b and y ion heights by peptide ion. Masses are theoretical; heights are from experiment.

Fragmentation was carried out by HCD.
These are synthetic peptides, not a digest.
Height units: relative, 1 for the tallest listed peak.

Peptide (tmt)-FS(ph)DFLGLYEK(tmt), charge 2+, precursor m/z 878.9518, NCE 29
1381.6278 / 0.14 = b9, 1380.6649 / 0.09 = y9,
1252.5852 / 0.08 = b8, 1213.6666 / 0.34 = y8,
1098.6396 / 0.78 = y7, 1089.5220 / 0.13 = b7,
976.4379 / 0.06 = b6, 951.5712 / 0.21 = y6,
919.4164 / 0.28 = b5, 838.4872 / 1.00 = y5,
806.3323 / 0.22 = b4, 781.4657 / 0.25 = y4,
668.3817 / 0.40 = y3, 659.2639 / 0.51 = b3,
544.2370 / 0.13 = b2, 505.3183 / 0.27 = y2,
377.2386 / 0.38 = b1, 376.2757 / 0.77 = y1

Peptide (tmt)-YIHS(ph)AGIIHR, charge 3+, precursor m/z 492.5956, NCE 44
666.4045 / 0.12 = y6, 643.3765 / 0.04 = b3,
595.3674 / 0.27 = y5, 538.3460 / 0.07 = y4,
506.3176 / 0.75 = b2, 425.2619 / 0.22 = y3,
405.6911 / 0.03 = b4++, 393.2336 / 1.00 = b1,
322.1919 / 0.11 = b3++, 312.1779 / 0.16 = y2,
175.1190 / 0.62 = y1, 156.5926 / 0.02 = y2++

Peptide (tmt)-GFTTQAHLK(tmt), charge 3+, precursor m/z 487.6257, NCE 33
972.5101 / 0.01 = b7, 835.4511 / 0.41 = b6,
825.5144 / 0.01 = y5, 764.4140 / 0.30 = b5,
697.4558 / 0.12 = y4, 636.3555 / 0.21 = b4,
626.4187 / 0.29 = y3, 543.3007 / 0.04 = b8++,
535.3077 / 0.16 = b3, 489.3598 / 1.00 = y2,
486.7587 / 0.21 = b7++, 463.7847 / 0.02 = y6++,
434.2601 / 0.06 = b2, 376.2757 / 0.67 = y1,
349.2315 / 0.09 = y4++, 313.7130 / 0.46 = y3++,
287.1917 / 0.01 = b1

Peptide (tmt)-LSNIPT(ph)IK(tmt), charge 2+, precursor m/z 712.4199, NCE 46
657.4133 / 0.22 = b4, 544.3292 / 1.00 = b3,
489.3598 / 0.18 = y2, 430.2863 / 0.35 = b2,
376.2757 / 0.42 = y1, 343.2543 / 0.37 = b1

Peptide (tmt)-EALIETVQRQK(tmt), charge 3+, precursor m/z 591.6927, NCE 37
1230.7367 / 0.11 = y8, 1117.6527 / 0.19 = y7,
1113.6353 / 0.05 = b8, 988.6101 / 0.11 = y6,
985.5767 / 0.11 = b7, 886.5083 / 0.43 = b6,
788.4940 / 0.11 = y4, 785.4606 / 0.81 = b5,
707.9326 / 0.65 = y10++, 699.4011 / 0.14 = b10++,
672.4141 / 0.24 = y9++, 660.4354 / 0.05 = y3,
656.4180 / 0.70 = b4, 635.3718 / 0.24 = b9++,
615.8720 / 0.22 = y8++, 559.3300 / 0.14 = y7++,
543.3340 / 1.00 = b3, 504.3343 / 0.57 = y2,
494.8087 / 0.86 = y6++, 444.2849 / 0.05 = y5++,
430.2499 / 0.46 = b2, 394.7506 / 0.05 = y4++,
376.2757 / 0.49 = y1, 359.2128 / 0.41 = b1,
330.7213 / 0.08 = y3++

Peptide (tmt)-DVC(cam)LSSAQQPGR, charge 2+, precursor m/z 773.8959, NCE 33
1372.6729 / 0.04 = b11, 1218.5986 / 0.21 = b9,
1202.5946 / 0.24 = y11, 1103.5262 / 0.27 = y10,
1090.5400 / 0.18 = b8, 962.4814 / 0.13 = b7,
943.4955 / 0.15 = y9, 891.4443 / 0.11 = b6,
830.4115 / 0.29 = y8, 804.4123 / 0.19 = b5,
743.3795 / 0.16 = y7, 717.3802 / 0.24 = b4,
656.3475 / 0.09 = y6, 604.2962 / 0.34 = b3,
585.3104 / 0.08 = y5, 457.2518 / 0.11 = y4,
444.2656 / 0.43 = b2, 345.1971 / 1.00 = b1,
329.1932 / 0.61 = y3, 232.1404 / 0.03 = y2,
175.1190 / 0.23 = y1

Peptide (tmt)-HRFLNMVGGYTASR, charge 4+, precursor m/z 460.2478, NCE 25
753.3979 / 0.02 = b11++, 711.3420 / 0.31 = y7,
702.8740 / 0.27 = b10++, 654.3206 / 0.04 = y6,
621.3423 / 0.94 = b9++, 597.2991 / 0.06 = y5,
592.8317 / 0.25 = b8++, 564.3209 / 0.36 = b7++,
514.7867 / 1.00 = b6++, 502.6010 / 0.05 = b11+++,
449.2664 / 0.91 = b5++, 434.2358 / 0.60 = y4,
343.5269 / 0.02 = b6+++, 333.1881 / 0.41 = y3,
299.8467 / 0.03 = b5+++, 299.1532 / 0.03 = y5++,
262.1510 / 0.15 = y2, 217.6215 / 0.11 = y4++,
175.1190 / 0.12 = y1

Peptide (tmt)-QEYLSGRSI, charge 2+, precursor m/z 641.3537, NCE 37
924.4785 / 0.64 = y8, 907.4723 / 0.28 = b6,
850.4508 / 0.37 = b5, 795.4359 / 0.53 = y7,
763.4188 / 0.75 = b4, 650.3347 / 1.00 = b3,
575.8063 / 0.36 = b8++, 532.2903 / 0.85 = b7++,
519.2885 / 0.25 = y5, 487.2714 / 0.90 = b2,
432.2565 / 0.10 = y4, 375.2350 / 0.03 = y3,
358.2288 / 0.58 = b1, 219.1339 / 0.43 = y2,
132.1019 / 0.11 = y1

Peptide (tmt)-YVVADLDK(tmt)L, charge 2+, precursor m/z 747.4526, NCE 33
1101.6716 / 0.17 = y8, 1005.5454 / 0.30 = b7,
1002.6033 / 0.22 = y7, 903.5349 / 0.21 = y6,
890.5185 / 0.06 = b6, 832.4977 / 0.13 = y5,
777.4344 / 0.40 = b5, 717.4708 / 0.40 = y4,
681.9053 / 0.28 = b8++, 662.4075 / 0.15 = b4,
604.3867 / 0.12 = y3, 591.3704 / 0.35 = b3,
492.3019 / 0.56 = b2, 489.3598 / 1.00 = y2,
393.2336 / 0.66 = b1

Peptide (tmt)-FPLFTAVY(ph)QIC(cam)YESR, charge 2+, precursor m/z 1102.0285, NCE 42
1469.6130 / 0.06 = y11, 1368.5654 / 0.06 = y10,
1297.5283 / 0.05 = y9, 1198.4598 / 0.05 = y8,
1005.5970 / 0.08 = b7, 955.4302 / 0.06 = y7,
906.5287 / 0.19 = b6, 835.4915 / 0.13 = b5,
827.3716 / 0.09 = y6, 734.4438 / 0.14 = b4,
714.2875 / 0.19 = y5, 587.3754 / 0.26 = b3,
554.2569 / 0.12 = y4, 474.2914 / 0.18 = b2,
391.1936 / 0.12 = y3, 377.2386 / 1.00 = b1,
262.1510 / 0.45 = y2, 175.1190 / 0.32 = y1

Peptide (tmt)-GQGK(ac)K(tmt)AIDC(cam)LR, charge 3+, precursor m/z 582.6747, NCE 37
786.4526 / 0.26 = b10++, 747.3818 / 0.10 = y6,
730.4163 / 0.19 = y10++, 729.9106 / 0.20 = b9++,
676.3447 / 0.06 = y5, 666.3870 / 0.09 = y9++,
649.8953 / 1.00 = b8++, 642.3773 / 0.06 = b4,
592.3818 / 0.22 = b7++, 563.2606 / 0.07 = y4,
552.8235 / 0.04 = y7++, 535.8398 / 0.26 = b6++,
500.3212 / 0.27 = b5++, 448.2337 / 0.70 = y3,
415.2502 / 0.08 = b2, 288.2030 / 0.05 = y2,
287.1917 / 0.06 = b1, 175.1190 / 0.46 = y1